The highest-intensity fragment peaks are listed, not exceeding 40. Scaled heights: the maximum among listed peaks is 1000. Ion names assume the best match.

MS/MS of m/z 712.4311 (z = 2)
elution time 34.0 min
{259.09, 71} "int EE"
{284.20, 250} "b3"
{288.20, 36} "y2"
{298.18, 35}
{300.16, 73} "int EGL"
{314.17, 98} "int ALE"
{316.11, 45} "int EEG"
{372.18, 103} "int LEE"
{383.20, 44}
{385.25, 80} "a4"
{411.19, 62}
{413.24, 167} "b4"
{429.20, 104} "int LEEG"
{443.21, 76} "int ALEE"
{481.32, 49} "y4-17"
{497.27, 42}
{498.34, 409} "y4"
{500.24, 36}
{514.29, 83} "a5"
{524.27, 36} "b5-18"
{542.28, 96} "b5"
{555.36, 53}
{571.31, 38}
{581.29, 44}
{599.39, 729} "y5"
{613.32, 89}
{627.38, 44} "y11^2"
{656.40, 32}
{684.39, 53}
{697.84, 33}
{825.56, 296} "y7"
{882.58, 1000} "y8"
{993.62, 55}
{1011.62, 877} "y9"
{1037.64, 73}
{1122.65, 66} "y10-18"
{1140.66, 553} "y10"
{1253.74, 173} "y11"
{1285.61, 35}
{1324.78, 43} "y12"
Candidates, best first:
  VALEEGLITPILR: 0.99
Chemical formula: C65H114N16O19 | Theoretical neutral mass: 1422.8446 Da | Bond coverage: 9 of 12 | Protein match: Acetyltransferase component of pyruvate dehydrogenase complex (pdhC, Q1D8Y6) | Residues: 397-409 | Organism: Myxococcus xanthus | Neutral mass: 1422.848 Da | Termini: one end was not made by the enzyme

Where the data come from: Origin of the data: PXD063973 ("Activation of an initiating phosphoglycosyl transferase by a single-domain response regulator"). The sample under study is from Myxococcus xanthus DK 1622. The study asks how the phosphorylated single-domain response regulator EpsW activates exopolysaccharide biosynthesis in Myxococcus xanthus. It compares whole-cell proteomes of an epsW deletion mutant and wild type, and uses MiniTurbo proximity labelling (mTurbo-EpsW versus an sfGFP-mTurbo control) in wild type, difE and difD difG mutant backgrounds to find EpsW interaction partners. Conditions of this sample: strain: DK1622 background; material: cells. Protease for the digest: trypsin. The peptide ions were fragmented by HCD; the mass spectrometer was Orbitrap Exploris 480.